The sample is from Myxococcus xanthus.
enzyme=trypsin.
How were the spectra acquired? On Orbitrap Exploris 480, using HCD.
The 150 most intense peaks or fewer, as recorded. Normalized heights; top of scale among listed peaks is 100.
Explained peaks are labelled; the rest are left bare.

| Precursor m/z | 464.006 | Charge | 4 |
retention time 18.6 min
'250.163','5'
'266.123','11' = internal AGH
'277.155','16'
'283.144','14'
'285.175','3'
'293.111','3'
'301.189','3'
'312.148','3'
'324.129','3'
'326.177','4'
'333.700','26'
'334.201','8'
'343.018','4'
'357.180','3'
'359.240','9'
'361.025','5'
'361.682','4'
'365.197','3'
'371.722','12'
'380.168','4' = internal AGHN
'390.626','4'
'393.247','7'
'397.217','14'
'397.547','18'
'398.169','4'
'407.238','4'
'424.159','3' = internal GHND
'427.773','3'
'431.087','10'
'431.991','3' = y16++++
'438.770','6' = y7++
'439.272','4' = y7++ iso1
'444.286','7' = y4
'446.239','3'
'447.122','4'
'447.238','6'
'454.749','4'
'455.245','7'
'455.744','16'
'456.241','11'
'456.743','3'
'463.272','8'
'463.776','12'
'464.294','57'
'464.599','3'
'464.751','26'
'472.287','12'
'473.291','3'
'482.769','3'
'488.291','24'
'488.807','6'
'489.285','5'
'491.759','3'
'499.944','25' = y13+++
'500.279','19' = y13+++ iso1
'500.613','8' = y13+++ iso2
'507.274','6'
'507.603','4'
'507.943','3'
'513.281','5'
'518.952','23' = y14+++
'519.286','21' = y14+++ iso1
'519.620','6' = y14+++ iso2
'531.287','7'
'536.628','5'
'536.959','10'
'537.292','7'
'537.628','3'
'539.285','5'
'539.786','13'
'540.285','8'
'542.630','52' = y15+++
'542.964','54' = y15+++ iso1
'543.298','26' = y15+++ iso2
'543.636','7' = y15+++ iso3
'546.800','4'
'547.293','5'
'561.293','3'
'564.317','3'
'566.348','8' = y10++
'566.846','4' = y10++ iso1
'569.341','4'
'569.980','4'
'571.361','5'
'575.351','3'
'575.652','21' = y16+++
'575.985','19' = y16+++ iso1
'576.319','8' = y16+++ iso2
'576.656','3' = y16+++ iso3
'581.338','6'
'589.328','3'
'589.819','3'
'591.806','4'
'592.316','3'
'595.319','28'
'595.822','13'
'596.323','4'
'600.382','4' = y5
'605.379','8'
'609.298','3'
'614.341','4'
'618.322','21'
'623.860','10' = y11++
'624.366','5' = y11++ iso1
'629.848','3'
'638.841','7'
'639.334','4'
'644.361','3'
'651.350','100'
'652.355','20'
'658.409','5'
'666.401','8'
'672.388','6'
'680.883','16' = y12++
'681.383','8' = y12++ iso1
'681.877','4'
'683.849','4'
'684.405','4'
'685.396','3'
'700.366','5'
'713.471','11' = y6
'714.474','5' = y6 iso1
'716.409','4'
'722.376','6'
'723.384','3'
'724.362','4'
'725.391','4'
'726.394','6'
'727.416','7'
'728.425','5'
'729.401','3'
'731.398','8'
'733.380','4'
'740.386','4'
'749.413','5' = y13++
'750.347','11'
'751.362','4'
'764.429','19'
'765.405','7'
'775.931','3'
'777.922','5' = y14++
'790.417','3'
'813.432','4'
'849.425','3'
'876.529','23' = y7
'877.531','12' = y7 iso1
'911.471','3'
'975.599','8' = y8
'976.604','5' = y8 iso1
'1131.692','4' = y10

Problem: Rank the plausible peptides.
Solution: GAVAGHNDGVVYIRPSIK (prob. 99%)